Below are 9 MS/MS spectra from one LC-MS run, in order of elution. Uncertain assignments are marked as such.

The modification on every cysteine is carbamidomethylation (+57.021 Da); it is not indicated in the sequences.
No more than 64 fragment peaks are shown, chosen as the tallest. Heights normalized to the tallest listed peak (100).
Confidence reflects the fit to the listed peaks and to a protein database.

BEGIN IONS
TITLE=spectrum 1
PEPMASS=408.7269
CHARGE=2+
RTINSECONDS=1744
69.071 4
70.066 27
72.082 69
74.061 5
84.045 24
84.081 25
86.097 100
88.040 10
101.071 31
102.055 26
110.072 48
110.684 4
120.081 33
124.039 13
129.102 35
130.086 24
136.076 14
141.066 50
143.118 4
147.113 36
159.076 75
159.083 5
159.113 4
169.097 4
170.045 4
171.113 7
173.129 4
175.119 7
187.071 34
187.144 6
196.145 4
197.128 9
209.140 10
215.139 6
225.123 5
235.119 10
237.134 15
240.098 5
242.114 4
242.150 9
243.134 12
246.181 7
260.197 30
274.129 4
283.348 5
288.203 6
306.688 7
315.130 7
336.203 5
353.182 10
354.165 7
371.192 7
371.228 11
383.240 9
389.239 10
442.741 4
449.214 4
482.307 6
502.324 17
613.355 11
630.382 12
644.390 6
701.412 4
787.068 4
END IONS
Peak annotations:
147.113	y1+
260.197	y2+
389.239	y3+
502.324	y4+
630.382	y5+
187.071	b2+
315.130	b3+
129.102	y1-H2O+
130.086	y1-NH3+
371.228	y3-H2O+
613.355	y5-NH3+
306.688	y5-H2O++
159.076	a2+
353.182	int(EQL-H2O)
371.192	int(EQL)
84.045	imm. E-H2O
84.081	imm. K-NH3
86.097	imm. L/I
101.071	imm. Q
102.055	imm. E
Top candidate: GEQLELK, long shot, 35%; GEQLEIK, long shot, 30%; GEQIEIK, long shot, 30%
Leucine and isoleucine cannot be told apart here.

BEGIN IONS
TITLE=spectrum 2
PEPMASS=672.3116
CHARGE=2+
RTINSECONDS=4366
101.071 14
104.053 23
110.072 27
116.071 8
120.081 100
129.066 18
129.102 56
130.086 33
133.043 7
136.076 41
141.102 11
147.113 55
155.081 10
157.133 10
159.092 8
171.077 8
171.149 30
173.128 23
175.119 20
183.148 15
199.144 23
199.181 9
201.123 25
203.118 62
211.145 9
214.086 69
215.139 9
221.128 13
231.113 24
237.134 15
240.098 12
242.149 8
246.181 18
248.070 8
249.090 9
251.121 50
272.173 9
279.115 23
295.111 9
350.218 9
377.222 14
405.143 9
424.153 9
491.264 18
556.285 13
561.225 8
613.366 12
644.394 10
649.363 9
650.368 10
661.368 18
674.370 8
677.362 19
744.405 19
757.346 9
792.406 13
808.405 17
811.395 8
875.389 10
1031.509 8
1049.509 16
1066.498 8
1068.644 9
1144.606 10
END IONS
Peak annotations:
147.113	y1+
246.181	y2+
377.222	y3+
491.264	y4+
661.368	y6+
792.406	y7+
1049.509	y9+
295.111	b2+
424.153	b3+
129.102	y1-H2O+
130.086	y1-NH3+
1031.509	y9-H2O+
231.113	b2-CH4SO+
405.143	int(M[+15.9949]EQ)
101.071	imm. Q
104.053	imm. M
120.081	imm. F
Top candidate: FM[+15.9949]EQMGINMVK, near certain, 99%
Precursor error: +0.2 ppm
Intensity explained: 36%
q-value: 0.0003
Protein: Cellular retinoic acid-binding protein 1 (IGFBP, W8FWJ4)

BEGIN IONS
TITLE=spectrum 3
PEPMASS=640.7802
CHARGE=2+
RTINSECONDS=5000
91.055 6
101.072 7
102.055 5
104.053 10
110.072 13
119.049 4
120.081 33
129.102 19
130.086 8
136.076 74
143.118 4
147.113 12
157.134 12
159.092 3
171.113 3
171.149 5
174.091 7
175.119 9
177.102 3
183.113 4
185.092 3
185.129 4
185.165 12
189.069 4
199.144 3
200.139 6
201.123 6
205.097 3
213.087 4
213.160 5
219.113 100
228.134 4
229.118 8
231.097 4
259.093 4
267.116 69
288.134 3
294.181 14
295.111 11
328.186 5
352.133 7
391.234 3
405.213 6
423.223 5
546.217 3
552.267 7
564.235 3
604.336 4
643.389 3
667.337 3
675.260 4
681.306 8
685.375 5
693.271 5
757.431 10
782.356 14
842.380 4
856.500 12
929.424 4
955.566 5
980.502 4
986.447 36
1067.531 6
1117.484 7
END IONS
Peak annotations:
147.113	y1+
294.181	y2+
423.223	y3+
552.267	y4+
681.306	y5+
782.356	y6+
929.424	y7+
986.447	y8+
1117.484	y9+
295.111	b2+
352.133	b3+
129.102	y1-H2O+
130.086	y1-NH3+
405.213	y3-H2O+
267.116	a2+
177.102	int(GF-CO)
189.069	int(MG)
205.097	int(GF)
213.087	int(TE-H2O)
231.097	int(TE)
259.093	int(EE)
102.055	imm. E
104.053	imm. M
120.081	imm. F
136.076	imm. Y
Top candidate: YMGFTEEEFK, near certain, 99%
Precursor error: +2.2 ppm
Intensity explained: 55%
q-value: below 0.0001
Protein: Adenosine deaminase (ada, A0A8C4EY27)

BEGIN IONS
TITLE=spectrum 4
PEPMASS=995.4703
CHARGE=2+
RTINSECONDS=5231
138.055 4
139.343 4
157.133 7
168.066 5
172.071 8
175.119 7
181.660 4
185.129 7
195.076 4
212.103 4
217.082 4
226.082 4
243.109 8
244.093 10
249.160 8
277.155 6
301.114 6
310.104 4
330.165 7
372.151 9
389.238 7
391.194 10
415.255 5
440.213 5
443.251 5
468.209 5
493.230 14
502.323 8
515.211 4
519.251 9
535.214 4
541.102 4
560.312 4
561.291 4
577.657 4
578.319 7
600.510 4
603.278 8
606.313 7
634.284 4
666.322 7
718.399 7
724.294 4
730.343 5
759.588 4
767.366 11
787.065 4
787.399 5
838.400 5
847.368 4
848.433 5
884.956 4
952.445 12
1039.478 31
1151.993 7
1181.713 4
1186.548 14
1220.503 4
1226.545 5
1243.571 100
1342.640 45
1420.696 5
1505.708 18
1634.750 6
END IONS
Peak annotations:
175.119	y1+
391.194	y3+
519.251	y4+
666.322	y5+
767.366	y6+
838.400	y7+
952.445	y8+
1039.478	y9+
1186.548	y10+
1243.571	y11+
1342.640	y12+
1505.708	y13+
1634.750	y14+
185.129	b2+
1226.545	y11-NH3+
468.209	b5-NH3+
730.343	b7-NH3+
157.133	a2+
172.071	int(GN)
217.082	int(SE)
226.082	int(NE-H2O)
243.109	int(AGN)
244.093	int(NE)
301.114	int(GNE)
372.151	int(AGNE)
Top candidate: LAGNEYVGFSNATFQSER, near certain, 99%
Precursor error: +1.6 ppm
Intensity explained: 63%
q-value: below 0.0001
Protein: glutaminase (LOC127378678, A0A8C4DU17)

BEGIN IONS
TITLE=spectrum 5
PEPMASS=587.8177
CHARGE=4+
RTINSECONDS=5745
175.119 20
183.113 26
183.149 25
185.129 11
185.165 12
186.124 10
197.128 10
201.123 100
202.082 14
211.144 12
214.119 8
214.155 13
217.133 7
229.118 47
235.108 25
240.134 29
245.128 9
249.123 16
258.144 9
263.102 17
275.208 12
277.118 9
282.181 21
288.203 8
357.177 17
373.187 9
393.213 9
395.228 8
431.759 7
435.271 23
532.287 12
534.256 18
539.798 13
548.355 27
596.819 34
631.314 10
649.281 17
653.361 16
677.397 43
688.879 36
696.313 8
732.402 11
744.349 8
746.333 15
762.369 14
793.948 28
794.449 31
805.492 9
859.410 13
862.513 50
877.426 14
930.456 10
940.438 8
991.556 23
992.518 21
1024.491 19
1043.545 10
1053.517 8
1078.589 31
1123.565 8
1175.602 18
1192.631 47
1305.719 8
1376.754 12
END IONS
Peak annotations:
175.119	y1+
288.203	y2+
435.271	y3+
548.355	y4+
677.397	y5+
805.492	y6+
862.513	y7+
431.759	y7++
991.556	y8+
1078.589	y9+
539.798	y9++
1192.631	y10+
596.819	y10++
1305.719	y11+
653.361	y11++
1376.754	y12+
688.879	y12++
793.948	y14++
229.118	b2+
762.369	b6+
1043.545	b9+
1175.602	y10-NH3+
744.349	b6-H2O+
201.123	a2+
183.149	int(PI-CO)
185.129	int(IA)
186.124	int(GK)
202.082	int(NS)
211.144	int(PI)
235.108	int(DF-CO)
240.134	int(EK-H2O)
249.123	int(FE-CO)
258.144	int(EK)
263.102	int(DF)
277.118	int(FE)
282.181	int(PIA)
534.256	int(FEKE)
794.449	y14++ M+1
Top candidate: IDFEKEPIAINSEGKEIFLR, near certain, 99%
Precursor error: -0.3 ppm
Intensity explained: 74%
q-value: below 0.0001
Apparently also in the isolation window: DIQIVNSPYSIHFTK (3+), giving b3+ 357.177, y3+ 395.228, y4+ 532.287, y6+ 732.402, y8+ 992.518

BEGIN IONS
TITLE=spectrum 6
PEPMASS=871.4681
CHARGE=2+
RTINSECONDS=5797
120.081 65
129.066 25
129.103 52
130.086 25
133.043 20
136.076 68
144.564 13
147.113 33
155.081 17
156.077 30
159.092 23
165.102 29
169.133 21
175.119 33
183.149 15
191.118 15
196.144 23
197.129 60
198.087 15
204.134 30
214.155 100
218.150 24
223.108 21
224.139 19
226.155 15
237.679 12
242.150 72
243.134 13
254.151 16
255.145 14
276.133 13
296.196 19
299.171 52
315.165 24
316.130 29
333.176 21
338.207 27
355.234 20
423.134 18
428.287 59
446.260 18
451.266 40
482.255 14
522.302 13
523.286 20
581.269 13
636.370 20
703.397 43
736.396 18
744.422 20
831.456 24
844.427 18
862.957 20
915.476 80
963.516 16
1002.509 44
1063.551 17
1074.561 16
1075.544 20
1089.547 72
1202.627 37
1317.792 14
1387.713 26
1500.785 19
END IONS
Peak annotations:
147.113	y1+
204.134	y2+
333.176	y3+
446.260	y4+
703.397	y7+
915.476	y9+
1002.509	y10+
1089.547	y11+
1202.627	y12+
1387.713	y14+
1500.785	y15+
242.150	b2+
355.234	b3+
129.103	y1-H2O+
130.086	y1-NH3+
315.165	y3-H2O+
224.139	b2-H2O+
338.207	b3-NH3+
522.302	b5-H2O+
523.286	b5-NH3+
636.370	b6-NH3+
214.155	a2+
862.957	p-NH3++
243.134	int(LE)
299.171	int(IGQ)
Top candidate: QIIGQLSSPDGSLLEGK, near certain, 99%
Precursor error: -2.4 ppm
Intensity explained: 49%
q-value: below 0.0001
Protein: Utrophin (utrn, A0A8C4ESG3)

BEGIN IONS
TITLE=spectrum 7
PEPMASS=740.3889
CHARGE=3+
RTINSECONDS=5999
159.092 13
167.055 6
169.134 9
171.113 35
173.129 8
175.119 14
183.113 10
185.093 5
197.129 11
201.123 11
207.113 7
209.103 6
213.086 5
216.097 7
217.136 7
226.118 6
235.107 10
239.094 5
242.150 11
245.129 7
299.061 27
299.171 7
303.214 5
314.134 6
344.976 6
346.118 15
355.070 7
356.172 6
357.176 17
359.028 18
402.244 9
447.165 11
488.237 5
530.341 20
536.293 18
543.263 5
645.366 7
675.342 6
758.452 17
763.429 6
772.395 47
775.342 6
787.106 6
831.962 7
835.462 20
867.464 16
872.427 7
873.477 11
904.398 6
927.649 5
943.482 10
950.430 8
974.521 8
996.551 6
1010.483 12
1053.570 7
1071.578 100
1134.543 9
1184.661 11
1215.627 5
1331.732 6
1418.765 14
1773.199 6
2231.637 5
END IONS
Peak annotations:
303.214	y2+
530.341	y4+
645.366	y5+
758.452	y6+
873.477	y7+
974.521	y8+
1071.578	y9+
536.293	y9++
1184.661	y10+
1331.732	y11+
1418.765	y12+
171.113	b2+
242.150	b3+
1053.570	y9-H2O+
299.171	int(NAI)
314.134	int(PTD)
346.118	int(CNA)
357.176	int(LDQ)
447.165	int(ATCN)
Top candidate: VAATCNAISFIPTDLDQVRK, near certain, 99%
Precursor error: +1.5 ppm
Intensity explained: 44%
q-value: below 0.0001
Protein: Eukaryotic translation initiation factor 3 subunit M (EIF3M, A0A8P4KPK7)

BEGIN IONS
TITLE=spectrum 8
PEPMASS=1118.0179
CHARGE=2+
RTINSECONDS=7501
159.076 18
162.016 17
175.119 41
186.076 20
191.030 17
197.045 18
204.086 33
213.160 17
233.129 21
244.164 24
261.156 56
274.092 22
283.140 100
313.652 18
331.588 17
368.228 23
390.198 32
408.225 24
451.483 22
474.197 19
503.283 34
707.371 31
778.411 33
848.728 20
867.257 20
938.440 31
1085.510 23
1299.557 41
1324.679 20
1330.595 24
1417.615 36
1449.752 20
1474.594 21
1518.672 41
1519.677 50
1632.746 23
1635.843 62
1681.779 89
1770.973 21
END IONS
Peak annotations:
261.156	y3+
390.198	y4+
503.283	y5+
707.371	y7+
778.411	y8+
938.440	y9+
1085.510	y10+
1330.595	y12+
1417.615	y13+
1518.672	y14+
159.076	b2+
283.140	int(PGQ)
1519.677	y14+ M+1
Top candidate: SAYPGQITSNMFCAGFLEGGK, near certain, 99%
Precursor error: +3.4 ppm
Intensity explained: 42%
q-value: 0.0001

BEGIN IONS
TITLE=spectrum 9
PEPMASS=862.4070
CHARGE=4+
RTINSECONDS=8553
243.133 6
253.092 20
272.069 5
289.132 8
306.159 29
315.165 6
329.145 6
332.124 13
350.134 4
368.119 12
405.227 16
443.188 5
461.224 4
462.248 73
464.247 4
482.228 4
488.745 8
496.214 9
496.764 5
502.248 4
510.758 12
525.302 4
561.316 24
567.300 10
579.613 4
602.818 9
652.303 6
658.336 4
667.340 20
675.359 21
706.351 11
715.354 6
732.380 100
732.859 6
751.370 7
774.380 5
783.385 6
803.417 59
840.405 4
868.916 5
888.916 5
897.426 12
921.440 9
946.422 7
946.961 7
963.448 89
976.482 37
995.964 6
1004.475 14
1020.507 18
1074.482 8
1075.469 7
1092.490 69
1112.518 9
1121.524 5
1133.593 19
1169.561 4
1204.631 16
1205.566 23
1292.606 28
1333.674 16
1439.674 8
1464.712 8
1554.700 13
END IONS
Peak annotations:
306.159	y2+
405.227	y3+
462.248	y4+
561.316	y5+
675.359	y6+
732.380	y7+
803.417	y8+
963.448	y9+
482.228	y9++
1092.490	y10+
1205.566	y11+
1292.606	y12+
1439.674	y13+
1554.700	y14+
253.092	b2+
368.119	b3+
496.214	b4+
706.351	b6+
921.440	b8+
461.224	b8++
1020.507	b9+
510.758	b9++
1133.593	b10+
567.300	b10++
1204.631	b11+
602.818	b11++
1333.674	b12+
667.340	b12++
1464.712	b13+
732.859	b13++
783.385	b14++
840.405	b15++
868.916	b16++
579.613	b16+++
897.426	b17++
946.961	b18++
1004.475	b19++
1121.524	b21++
289.132	y2-NH3+
658.336	y6-NH3+
715.354	y7-NH3+
946.422	y9-NH3+
1074.482	y10-H2O+
1075.469	y10-NH3+
502.248	b9-NH3++
774.380	b14-H2O++
888.916	b17-NH3++
995.964	b19-NH3++
1112.518	b21-H2O++
1169.561	b22-NH3++
243.133	int(LE)
315.165	int(SQV)
329.145	int(GGVD)
332.124	int(DFS-H2O)
350.134	int(DFS)
525.302	int(PISQV)
Top candidate: DHDKPISQVLAEMTNGGVDFSLECAGNVGVMR, near certain, 99%
Precursor error: -2.2 ppm
Intensity explained: 92%
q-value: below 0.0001

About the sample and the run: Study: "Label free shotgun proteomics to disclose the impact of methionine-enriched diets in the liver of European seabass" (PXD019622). The analysed material came from Dicentrarchus labrax. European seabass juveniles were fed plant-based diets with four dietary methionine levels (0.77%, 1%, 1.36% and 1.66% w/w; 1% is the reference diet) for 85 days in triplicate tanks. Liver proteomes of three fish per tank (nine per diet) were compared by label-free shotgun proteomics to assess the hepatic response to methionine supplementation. Experimental condition: material: liver; time: 85 days of feeding. Proteins were proteolysed with trypsin. Spectra were acquired on Q Exactive.